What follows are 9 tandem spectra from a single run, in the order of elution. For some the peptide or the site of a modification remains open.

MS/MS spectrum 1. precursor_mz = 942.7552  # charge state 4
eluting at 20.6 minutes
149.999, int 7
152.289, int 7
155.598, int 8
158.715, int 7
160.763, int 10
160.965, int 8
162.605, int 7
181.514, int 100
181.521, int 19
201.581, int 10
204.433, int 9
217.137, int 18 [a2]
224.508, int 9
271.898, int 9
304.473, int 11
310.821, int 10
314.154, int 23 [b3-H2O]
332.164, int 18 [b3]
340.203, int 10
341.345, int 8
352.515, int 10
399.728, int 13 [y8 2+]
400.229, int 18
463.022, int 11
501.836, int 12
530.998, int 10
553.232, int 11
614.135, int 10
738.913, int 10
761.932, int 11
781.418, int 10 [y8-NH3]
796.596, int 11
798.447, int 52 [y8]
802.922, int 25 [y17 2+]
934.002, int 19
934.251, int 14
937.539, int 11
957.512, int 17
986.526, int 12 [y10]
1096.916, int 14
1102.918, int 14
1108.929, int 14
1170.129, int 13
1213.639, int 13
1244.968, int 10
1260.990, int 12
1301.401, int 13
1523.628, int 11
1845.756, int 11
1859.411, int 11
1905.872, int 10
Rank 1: MLSLPVAAPRPSGGPAVAPVHSAPPPGAAQSTPPASIASR [tentative, 60%]

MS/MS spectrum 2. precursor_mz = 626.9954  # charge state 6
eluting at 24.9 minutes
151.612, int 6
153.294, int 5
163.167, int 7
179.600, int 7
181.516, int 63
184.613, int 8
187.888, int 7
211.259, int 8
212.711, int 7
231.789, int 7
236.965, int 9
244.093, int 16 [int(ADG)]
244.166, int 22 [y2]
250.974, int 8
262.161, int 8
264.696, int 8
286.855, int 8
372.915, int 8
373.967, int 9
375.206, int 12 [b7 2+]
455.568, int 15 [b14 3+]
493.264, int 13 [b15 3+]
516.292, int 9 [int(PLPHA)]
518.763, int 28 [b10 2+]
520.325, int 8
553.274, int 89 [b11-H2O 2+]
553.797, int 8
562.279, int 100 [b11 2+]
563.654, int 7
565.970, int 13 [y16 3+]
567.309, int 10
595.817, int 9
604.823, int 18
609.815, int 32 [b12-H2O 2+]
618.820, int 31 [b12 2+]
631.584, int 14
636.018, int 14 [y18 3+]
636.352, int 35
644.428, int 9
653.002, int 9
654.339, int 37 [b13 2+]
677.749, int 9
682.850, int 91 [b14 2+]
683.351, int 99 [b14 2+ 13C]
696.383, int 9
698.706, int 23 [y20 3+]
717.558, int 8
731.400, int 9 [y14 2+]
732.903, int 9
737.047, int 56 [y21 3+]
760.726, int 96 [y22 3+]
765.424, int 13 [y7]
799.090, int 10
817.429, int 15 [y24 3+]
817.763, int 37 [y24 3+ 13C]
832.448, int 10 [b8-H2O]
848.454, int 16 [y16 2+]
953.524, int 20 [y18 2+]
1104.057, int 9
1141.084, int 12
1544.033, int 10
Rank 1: RLAHAEATGESLAGIADGMPLPHAPLC(+57.02)VGVHSPTVPK [fairly confident, 90%]
Modified residues: carbamidomethylation on C27 | Formula: C164H266N48O49S2 | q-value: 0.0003 | Organism: Chlamydomonas reinhardtii

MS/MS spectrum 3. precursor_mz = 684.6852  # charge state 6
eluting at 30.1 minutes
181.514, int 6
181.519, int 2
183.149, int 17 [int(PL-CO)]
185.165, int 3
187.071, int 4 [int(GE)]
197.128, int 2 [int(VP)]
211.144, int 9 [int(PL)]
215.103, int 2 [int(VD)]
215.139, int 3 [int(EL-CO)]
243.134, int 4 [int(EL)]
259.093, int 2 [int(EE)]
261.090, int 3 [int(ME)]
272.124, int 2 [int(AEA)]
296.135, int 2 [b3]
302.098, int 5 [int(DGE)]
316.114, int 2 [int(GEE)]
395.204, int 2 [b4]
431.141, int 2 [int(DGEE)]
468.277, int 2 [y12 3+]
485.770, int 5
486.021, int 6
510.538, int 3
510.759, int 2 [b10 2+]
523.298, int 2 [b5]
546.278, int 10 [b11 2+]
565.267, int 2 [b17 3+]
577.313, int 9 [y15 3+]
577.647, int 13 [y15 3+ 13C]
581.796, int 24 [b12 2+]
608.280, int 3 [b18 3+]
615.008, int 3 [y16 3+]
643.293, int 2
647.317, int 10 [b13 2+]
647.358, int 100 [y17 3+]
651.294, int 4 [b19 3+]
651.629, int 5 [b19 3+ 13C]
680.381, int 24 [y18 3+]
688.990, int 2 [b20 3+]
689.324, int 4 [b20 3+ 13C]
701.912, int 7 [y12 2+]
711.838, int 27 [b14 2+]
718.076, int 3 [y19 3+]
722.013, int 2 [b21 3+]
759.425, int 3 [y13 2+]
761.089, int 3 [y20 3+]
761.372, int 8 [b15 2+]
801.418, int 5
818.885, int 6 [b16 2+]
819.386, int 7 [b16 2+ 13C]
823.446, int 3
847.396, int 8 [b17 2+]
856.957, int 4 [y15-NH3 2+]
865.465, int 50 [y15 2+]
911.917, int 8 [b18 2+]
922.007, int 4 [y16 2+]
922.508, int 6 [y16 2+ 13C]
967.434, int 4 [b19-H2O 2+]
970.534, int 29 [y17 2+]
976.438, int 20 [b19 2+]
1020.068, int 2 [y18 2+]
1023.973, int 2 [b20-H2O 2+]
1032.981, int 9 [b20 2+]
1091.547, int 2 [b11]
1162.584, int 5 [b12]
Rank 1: TGHVKPAEAEAAMEVDGEELVPLPDDERVTAVRPLSFK [confident, 99%]
Modified residues: none | Formula: C179H288N48O60S | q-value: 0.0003 | Organism: Chlamydomonas reinhardtii

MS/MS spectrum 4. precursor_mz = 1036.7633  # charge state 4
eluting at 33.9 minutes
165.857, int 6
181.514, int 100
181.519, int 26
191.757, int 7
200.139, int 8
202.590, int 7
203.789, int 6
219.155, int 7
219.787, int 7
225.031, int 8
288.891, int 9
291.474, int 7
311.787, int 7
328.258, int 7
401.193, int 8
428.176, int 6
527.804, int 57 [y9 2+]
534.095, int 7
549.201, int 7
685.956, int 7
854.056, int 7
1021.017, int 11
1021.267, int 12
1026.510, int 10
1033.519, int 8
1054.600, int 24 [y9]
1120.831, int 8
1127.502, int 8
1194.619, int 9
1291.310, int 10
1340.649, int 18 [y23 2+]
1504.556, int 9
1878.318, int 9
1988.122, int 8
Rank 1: KMTTTALQAM(+15.99)ATAKPETPIQDIC(+57.02)DNLDDPRDVEIVAR [doubtful, 30%]; or KM(+15.99)TTTALQAMATAKPETPIQDIC(+57.02)DNLDDPRDVEIVAR [doubtful, 30%]

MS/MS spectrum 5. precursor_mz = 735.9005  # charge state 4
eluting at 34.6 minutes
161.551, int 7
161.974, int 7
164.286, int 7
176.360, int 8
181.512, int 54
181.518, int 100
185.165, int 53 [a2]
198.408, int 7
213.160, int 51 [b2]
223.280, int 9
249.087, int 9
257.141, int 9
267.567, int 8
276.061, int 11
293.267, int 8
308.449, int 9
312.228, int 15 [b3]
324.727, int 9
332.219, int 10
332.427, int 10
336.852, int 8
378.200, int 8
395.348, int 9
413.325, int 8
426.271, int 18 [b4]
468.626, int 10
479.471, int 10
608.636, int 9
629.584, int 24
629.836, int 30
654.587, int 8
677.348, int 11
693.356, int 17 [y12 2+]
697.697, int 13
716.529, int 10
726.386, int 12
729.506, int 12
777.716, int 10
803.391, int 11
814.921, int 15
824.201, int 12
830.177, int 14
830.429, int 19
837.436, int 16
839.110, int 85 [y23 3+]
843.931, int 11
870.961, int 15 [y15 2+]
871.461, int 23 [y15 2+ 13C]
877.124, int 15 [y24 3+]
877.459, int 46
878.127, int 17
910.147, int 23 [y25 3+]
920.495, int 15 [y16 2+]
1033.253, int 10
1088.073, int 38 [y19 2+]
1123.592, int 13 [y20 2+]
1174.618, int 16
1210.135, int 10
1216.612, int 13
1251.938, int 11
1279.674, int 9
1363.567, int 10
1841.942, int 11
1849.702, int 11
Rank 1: LVVNPATAPTHVLELELPGGEEELRTR [fairly confident, 90%]
Modified residues: none | Formula: C129H214N36O42 | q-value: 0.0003 | Organism: Chlamydomonas reinhardtii

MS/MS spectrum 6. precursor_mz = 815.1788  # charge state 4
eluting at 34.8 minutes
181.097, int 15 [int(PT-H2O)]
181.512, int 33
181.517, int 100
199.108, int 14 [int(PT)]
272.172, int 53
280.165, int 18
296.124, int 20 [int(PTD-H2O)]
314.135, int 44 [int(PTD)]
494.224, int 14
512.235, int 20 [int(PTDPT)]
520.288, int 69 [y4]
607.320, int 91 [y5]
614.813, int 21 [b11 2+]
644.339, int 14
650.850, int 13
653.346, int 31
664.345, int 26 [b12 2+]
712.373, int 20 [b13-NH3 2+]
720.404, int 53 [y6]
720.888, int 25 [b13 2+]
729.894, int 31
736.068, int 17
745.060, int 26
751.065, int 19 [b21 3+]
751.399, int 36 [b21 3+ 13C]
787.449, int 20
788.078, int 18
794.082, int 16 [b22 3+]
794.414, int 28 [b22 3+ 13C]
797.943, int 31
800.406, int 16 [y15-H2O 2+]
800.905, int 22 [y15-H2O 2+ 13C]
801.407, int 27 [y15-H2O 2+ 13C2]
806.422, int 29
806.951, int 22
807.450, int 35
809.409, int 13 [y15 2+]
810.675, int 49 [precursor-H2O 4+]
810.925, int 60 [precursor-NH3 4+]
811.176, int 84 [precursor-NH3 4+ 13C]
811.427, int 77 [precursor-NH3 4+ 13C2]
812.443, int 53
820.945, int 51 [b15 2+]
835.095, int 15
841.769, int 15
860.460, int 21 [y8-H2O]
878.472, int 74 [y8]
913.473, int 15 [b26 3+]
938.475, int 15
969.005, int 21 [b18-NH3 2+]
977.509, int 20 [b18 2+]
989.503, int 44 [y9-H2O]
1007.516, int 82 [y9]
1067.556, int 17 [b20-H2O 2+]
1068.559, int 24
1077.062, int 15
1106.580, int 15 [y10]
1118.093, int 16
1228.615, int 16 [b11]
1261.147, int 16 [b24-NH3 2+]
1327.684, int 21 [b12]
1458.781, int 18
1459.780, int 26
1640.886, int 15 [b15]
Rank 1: DKTEALRVDEAVLSIPTDPTVEGTLSPTFR [fairly confident, 90%]
Modified residues: none | Formula: C142H233N37O50 | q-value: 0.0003 | Organism: Chlamydomonas reinhardtii

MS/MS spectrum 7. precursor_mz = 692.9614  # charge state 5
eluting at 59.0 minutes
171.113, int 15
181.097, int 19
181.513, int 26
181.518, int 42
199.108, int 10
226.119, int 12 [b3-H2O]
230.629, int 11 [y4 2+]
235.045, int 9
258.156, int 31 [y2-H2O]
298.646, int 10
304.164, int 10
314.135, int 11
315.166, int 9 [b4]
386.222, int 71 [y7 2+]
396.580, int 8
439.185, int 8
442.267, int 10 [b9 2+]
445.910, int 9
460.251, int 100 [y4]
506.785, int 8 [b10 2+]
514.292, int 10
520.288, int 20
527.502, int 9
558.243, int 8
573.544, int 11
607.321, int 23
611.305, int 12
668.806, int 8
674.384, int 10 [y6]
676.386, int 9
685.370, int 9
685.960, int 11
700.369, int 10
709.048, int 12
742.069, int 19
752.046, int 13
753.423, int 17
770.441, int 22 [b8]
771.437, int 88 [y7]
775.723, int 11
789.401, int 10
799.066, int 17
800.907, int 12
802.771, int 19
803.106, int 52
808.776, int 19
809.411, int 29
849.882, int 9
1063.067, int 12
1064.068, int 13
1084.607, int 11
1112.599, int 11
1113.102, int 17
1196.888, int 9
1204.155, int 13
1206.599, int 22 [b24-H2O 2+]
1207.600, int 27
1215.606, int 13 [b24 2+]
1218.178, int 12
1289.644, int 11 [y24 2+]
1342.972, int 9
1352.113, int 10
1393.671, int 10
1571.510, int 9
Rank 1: GSVALDKVIEAATDVDEETRTAASFLPTIPSTR [fairly confident, 90%]
Modified residues: none | Formula: C149H246N40O54 | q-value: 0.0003 | Organism: Chlamydomonas reinhardtii

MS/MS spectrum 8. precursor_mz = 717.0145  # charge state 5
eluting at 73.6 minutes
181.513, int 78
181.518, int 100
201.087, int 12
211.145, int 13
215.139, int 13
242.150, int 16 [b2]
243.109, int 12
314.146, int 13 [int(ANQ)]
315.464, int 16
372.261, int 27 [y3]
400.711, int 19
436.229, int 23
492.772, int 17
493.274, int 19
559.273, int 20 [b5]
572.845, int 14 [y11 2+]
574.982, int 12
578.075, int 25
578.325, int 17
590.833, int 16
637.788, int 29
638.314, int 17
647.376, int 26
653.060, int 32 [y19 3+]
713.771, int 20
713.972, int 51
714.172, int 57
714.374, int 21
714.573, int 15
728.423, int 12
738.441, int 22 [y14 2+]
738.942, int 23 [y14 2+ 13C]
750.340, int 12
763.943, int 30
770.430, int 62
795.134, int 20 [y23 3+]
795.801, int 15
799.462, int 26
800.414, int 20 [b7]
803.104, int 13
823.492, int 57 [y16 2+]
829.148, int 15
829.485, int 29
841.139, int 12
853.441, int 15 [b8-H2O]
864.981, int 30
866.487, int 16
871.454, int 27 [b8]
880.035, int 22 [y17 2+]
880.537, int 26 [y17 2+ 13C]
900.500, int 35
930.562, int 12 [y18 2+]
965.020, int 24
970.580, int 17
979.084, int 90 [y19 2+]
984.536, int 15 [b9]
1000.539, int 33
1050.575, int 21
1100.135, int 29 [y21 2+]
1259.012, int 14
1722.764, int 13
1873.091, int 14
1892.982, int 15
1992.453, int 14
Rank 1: IQETSIQALLTLANQPTLGLAFLGPHALSPIPKK [fairly confident, 90%]
Modified residues: none | Formula: C165H274N42O46 | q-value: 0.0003 | Organism: Chlamydomonas reinhardtii

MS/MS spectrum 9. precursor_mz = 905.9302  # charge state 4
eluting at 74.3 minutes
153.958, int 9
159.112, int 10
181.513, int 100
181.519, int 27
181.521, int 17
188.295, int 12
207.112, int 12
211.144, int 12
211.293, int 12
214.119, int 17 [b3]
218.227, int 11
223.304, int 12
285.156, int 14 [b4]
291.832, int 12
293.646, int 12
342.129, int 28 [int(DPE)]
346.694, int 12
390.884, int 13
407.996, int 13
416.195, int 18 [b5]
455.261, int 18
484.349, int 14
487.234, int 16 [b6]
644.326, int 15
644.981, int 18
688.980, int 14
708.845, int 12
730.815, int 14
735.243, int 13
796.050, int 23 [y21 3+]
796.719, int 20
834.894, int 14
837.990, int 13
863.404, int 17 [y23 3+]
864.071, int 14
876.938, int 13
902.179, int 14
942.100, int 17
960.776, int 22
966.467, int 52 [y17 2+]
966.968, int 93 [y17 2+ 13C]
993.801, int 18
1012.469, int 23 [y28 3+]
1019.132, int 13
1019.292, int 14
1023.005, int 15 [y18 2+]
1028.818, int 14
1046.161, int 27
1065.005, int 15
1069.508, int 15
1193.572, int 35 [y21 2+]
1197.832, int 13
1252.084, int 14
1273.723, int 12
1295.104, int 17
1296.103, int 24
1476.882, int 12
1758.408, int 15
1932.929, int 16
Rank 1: AAAAMAVGVGSFSDPEDIPGLSHYLEHMLFMGSGR [fairly confident, 90%]
Modified residues: none | Formula: C159H242N42O49S3 | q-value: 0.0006 | Organism: Chlamydomonas reinhardtii

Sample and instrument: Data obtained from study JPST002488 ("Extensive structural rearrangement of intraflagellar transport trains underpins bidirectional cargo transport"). This sample is of Chlamydomonas reinhardtii origin. Sample details: strain: CC-4422 (dhc1b-3, mt+); genotype: dhc1b-3 temperature-sensitive dynein-2 heavy chain mutant; material: cilia; treatment: 34 °C for 10 hours, in situ DSSO cross-linking; medium: Tris-acetate-phosphate (TAP); extract: DSSO cross-linked peptides, size exclusion chromatography fraction; fraction: SEC B2. Proteins were cut into peptides with trypsin. Instrument | Orbitrap Eclipse.